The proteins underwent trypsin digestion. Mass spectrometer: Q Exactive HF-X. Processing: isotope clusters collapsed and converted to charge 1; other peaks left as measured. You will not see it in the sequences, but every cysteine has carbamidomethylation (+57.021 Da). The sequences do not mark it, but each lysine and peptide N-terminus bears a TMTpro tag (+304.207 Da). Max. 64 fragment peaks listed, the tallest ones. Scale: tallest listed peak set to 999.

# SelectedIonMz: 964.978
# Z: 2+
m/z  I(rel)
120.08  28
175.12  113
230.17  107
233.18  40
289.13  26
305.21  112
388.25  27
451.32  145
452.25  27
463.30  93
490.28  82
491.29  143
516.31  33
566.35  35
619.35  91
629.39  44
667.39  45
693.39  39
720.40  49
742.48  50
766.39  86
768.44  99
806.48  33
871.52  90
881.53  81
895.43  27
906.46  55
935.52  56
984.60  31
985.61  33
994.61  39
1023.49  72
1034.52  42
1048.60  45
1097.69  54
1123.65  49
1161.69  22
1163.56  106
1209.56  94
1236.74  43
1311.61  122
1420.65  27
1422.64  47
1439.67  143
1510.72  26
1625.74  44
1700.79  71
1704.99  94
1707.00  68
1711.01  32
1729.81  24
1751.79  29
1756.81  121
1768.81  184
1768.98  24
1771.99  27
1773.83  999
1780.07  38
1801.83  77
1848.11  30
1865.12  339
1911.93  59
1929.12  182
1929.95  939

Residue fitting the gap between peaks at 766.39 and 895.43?
Gap of 129.04 observed, consistent with residue mass 129.04 for glutamate (E).

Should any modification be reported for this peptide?
No, there is none to report.

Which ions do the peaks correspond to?
- imm F, 120.08
- y1, 175.12
- y2-NH3, 289.13
- tag ion, 305.21
- a1, 463.30
- y4, 490.28
- b1, 491.29
- b2, 619.35
- b3, 720.40
- y6, 766.39
- y7, 895.43
- b5, 906.46
- y8, 1023.49
- b6, 1034.52
- b7, 1163.56
- y10, 1209.56
- y12-H2O, 1420.65
- b9-NH3, 1422.64
- b9, 1439.67
- b10, 1510.72

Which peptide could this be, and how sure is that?
WQTGEQEFEALMR (prob. 0.99)

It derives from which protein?
Alpha-adducin (ADD1, A0A9F2R4E5), residues 369 to 381.

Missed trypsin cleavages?
No missed cleavages.

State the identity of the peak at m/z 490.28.
For m/z 490.28, the assignment is y4: the last 4 residues (ALMR), charge 1+.